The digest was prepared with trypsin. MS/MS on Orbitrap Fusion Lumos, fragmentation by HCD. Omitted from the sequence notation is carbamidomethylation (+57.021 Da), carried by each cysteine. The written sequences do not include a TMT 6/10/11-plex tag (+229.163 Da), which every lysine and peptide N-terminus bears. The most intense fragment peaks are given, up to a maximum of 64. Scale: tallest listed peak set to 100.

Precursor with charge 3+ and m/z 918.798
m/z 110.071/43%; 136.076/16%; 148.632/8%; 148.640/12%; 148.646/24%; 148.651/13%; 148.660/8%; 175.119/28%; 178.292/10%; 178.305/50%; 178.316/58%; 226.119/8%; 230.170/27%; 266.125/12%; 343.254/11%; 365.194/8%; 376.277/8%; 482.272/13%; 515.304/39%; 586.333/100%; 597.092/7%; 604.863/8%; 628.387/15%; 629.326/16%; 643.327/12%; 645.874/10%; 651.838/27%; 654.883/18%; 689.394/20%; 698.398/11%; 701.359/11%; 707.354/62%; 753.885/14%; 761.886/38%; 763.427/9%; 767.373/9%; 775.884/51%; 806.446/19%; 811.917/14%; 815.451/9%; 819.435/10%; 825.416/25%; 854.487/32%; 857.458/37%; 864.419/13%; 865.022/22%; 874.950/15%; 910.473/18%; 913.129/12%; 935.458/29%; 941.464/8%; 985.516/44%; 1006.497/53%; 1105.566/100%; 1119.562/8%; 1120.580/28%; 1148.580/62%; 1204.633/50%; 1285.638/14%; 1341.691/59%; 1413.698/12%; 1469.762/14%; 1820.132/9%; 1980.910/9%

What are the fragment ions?
110.07 = immonium H, 136.08 = immonium Y, 175.12 = y1, 226.12 = int PQ, 230.17 = whole tag, 266.13 = int HQ, 343.25 = b1, 365.19 = int QHV, 482.27 = y4-NH3, 515.30 = b3, 586.33 = y5, 628.39 = b4, 643.33 = b10++, 701.36 = y6, 707.35 = b11++, 767.37 = b12-NH3++, 775.88 = b12++, 825.42 = b13++, 857.46 = b7, 864.42 = y7, 874.95 = b14++, 910.47 = b15++, 913.13 = p-NH3+++, 935.46 = y8, 985.52 = b8, 1006.50 = y9, 1105.57 = y10, 1120.58 = a9, 1148.58 = b9, 1204.63 = y11, 1285.64 = b10, 1341.69 = y12, 1413.70 = b11, 1469.76 = y13

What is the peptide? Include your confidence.
LGDIGGDQYHQHVVAAYDSPQVR, probability 99%

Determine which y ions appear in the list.
y1, y5, y6, y7, y8, y9, y10, y11, y12 and y13.

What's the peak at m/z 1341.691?
Peak at m/z 1341.691, assigned y12: the last 12 residues (HVVAAYDSPQVR), charge 1+.

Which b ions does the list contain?
b1, b3, b4, b7, b8, b9, b10, b11, b12, b13, b14 and b15.